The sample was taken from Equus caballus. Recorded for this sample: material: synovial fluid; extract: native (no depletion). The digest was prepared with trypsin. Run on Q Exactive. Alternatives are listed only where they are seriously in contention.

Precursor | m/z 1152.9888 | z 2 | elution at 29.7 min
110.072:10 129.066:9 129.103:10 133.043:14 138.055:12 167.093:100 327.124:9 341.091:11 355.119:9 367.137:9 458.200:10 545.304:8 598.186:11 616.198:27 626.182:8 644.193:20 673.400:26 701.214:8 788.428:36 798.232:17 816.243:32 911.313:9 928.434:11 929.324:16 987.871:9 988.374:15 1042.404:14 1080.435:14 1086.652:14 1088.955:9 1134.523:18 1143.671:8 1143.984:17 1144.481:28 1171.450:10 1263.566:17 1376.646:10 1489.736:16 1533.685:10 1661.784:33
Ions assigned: [(788.43, "y7"), (1661.78, "y15"), (816.24, "b6"), (1144.48, "precursor-NH3^2+"), (616.20, "a4"), (673.40, "y6"), (644.19, "b4"), (1134.52, "y10"), (798.23, "b6-H2O"), (1143.98, "precursor-H2O^2+"), (1263.57, "y11"), (1489.74, "y13"), (929.32, "b7"), (988.37, "b16^2+ isotope"), (133.04, "immonium C(cam)"), (1042.40, "b8"), (928.43, "y16^2+"), (110.07, "immonium H"), (458.20, "internal ADDR"), (129.10, "y1-H2O"), (1171.45, "b9"), (1376.65, "y12"), (987.87, "b16^2+"), (911.31, "b7-H2O"), (367.14, "internal H(+57.02)GD"), (355.12, "internal C(+57.02)H(+57.02)"), (327.12, "internal C(+57.02)H(+57.02)-CO"), (626.18, "b4-H2O"), (701.21, "b5")]
Top candidate: EC(+57.02)C(+57.02)H(+57.02)GDLLEC(+57.02)ADDRADLAK (confidence 85%) or anything else (confidence 15%)
PTMs: carbamidomethylation on C2, carbamidomethylation on C3, carbamidomethylation on H4 and carbamidomethylation on C10 | Calculated mass: 2303.9569 Da | Intensity explained: 69% | Bonds covered: 10 of 18 | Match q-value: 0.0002 | Measured neutral mass: 2303.963 Da | Order not fixed by the main ion series: E1-C3, C10-D12, R14-D16, L17-K19